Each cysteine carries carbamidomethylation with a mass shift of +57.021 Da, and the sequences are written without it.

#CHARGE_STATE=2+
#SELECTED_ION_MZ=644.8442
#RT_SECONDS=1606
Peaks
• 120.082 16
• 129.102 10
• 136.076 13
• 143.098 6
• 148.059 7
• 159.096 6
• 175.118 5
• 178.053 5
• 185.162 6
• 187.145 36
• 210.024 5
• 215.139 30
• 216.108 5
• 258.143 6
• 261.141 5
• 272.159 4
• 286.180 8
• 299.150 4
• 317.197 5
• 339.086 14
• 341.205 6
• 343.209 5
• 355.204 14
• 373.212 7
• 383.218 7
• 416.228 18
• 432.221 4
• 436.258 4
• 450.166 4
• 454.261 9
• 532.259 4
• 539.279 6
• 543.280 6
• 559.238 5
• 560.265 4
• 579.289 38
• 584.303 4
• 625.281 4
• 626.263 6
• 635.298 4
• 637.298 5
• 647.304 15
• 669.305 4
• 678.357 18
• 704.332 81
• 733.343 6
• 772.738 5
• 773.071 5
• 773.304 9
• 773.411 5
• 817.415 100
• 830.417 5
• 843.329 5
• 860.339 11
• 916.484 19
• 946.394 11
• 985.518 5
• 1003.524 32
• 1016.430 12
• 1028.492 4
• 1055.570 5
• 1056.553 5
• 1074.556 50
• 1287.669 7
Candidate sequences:
#1 TLASVLGSQDAAR	99%
Formula: C53H93N17O20
Calculated monoisotopic mass: 1287.6783 Da
Cleavages seen: 9 of 12
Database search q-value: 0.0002
Protein: Subtilisin-like protease SBT3.11 (E5676_scaffold265G001920, A0A5A7TXG4)
Position in protein: 28-40
Neutral mass: 1287.674 Da
Residues the ladder does not order: T1-L2, S8-Q9
Fragment matches: y1 = 175.118 | a2 = 187.145 | b2 = 215.139 | int ASV = 258.143 | int LAS = 272.159 | b3 = 286.180 | y3 = 317.197 | b4-H2O = 355.204 | b4 = 373.212 | y4 = 432.221 | b5-H2O = 454.261 | y6 = 647.304 | y7 = 704.332 | y8 = 817.415 | y9 = 916.484 | y10-H2O = 985.518 | y10 = 1003.524 | y11-H2O = 1056.553 | y11 = 1074.556

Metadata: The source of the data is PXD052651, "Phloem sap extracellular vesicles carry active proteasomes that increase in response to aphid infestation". Organism: Cucumis melo var. momordica. The sample: material: phloem sap extracellular vesicles. Peptides were produced with trypsin as the protease. The measurements were made on TripleTOF 5600.